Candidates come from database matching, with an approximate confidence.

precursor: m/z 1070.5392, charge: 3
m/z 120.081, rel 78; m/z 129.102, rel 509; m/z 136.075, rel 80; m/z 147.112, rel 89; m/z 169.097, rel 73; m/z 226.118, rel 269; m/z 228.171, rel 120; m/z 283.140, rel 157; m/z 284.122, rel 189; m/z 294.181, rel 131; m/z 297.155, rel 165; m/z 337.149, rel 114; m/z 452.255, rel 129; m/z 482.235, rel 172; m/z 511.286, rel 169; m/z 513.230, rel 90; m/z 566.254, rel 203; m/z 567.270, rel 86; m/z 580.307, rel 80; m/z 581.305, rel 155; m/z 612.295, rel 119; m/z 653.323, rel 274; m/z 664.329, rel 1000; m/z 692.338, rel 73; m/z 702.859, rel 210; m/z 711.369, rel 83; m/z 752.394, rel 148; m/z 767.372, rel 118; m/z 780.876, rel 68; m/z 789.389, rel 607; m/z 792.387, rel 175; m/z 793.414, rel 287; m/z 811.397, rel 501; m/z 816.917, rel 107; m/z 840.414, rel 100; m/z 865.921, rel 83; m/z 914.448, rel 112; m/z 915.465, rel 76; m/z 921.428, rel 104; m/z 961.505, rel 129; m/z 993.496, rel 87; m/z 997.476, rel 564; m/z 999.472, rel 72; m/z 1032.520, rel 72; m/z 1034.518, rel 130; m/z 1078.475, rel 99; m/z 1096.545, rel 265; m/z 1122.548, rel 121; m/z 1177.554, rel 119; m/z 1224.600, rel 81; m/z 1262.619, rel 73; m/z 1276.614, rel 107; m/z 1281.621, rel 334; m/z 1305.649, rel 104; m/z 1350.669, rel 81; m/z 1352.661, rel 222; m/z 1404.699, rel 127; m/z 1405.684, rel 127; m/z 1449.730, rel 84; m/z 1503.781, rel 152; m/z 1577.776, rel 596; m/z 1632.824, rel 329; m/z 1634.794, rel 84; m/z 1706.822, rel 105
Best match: KVPADPANPASQEVVEPQAGQVWFPDSAFK (firm)
Elemental formula: C146H217N37O45
Theoretical neutral mass: 3208.5829 Da
Mass error: +4.0 ppm
Cleavages seen: 19 of 29
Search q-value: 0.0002
Residues the ladder does not order: K1-V2, P3-D5, P6-N8, P9-A10, S11-E13, P17-Q18, S27-A28
Interpreted peaks:
mz,ion
120.081,F immonium
129.102,y1-18
147.112,y1
169.097,PA internal
226.118,PQ internal
228.171,b2
283.140,PAN internal
284.122,PAD internal
294.181,y2
297.155,PQA internal
452.255,y4
482.235,PQAGQ internal
511.286,b5
513.230,PASQE internal
566.254,PADPAN internal
567.270,y5
581.305,PQAGQV internal
612.295,PASQEV internal
653.323,b13^2
664.329,y6
702.859,b14^2
752.394,b15^2
780.876,y14-17^2
789.389,y14^2
793.414,b8
811.397,y7
816.917,b16^2
961.505,b10
993.496,b20^2
997.476,y8
1096.545,y9
1224.600,y10
1281.621,y11
1305.649,b13
1352.661,y12
1404.699,b14
1503.781,b15
1577.776,y14
1632.824,b16
1706.822,y15

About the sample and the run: Peptides were produced with trypsin as the protease. Fragmentation used: HCD.